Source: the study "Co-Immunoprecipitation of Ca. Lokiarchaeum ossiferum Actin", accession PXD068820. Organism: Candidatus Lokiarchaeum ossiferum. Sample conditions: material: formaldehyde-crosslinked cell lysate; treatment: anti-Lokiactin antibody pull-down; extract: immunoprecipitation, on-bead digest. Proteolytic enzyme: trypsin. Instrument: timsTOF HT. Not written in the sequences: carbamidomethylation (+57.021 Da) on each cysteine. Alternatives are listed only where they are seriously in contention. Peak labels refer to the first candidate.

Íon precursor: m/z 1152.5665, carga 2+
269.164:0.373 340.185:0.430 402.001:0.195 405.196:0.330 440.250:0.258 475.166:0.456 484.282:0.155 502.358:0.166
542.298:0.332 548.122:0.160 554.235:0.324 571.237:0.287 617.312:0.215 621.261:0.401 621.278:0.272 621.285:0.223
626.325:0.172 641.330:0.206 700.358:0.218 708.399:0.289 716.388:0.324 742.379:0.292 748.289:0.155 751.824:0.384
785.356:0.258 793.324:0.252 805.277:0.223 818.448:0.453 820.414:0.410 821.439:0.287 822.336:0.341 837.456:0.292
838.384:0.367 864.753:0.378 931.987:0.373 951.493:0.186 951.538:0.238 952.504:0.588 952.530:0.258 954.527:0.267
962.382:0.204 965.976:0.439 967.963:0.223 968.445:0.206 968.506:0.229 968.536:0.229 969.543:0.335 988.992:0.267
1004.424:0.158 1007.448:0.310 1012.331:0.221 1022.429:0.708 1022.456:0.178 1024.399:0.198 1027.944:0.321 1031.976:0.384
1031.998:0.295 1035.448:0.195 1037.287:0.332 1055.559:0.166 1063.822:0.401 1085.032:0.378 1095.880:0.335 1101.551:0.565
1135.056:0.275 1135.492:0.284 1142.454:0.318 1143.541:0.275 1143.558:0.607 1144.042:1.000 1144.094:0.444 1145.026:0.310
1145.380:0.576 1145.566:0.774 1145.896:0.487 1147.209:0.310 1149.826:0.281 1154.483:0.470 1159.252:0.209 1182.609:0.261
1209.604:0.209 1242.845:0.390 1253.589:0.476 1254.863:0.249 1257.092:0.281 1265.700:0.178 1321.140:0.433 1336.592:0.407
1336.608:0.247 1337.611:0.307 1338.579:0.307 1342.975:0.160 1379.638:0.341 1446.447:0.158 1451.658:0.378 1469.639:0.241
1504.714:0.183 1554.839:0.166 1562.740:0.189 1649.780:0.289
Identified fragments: 405.20: y3, 621.28: y5, 1022.43: y9, 1135.49: y10, 1336.59: y12, 1562.74: y14, 1649.78: y15, 1032.00: y19(2+), 484.28: b4, 742.38: b7, 968.54: b9, 1055.56: b10, 1554.84: b15, 1004.42: y9-H2O, 837.46: b8-H2O, 1143.56: parent-H2O(2+), 1144.04: parent-NH3(2+)
Peptide call: QIEIGNSIISNINSAESEEEK
Reliability: 0.99
Mods: none
Theoretical neutral mass: 2303.1129 Da
Error: +2.4 ppm
Intensity explained: 19%
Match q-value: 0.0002
Organism: Candidatus Lokiarchaeum
Precursor neutral mass: 2303.118 Da
Residues whose order the peaks leave open: Q1-I2, E3-I4, G5-N6, N13-A15, S17-E18, E19-K21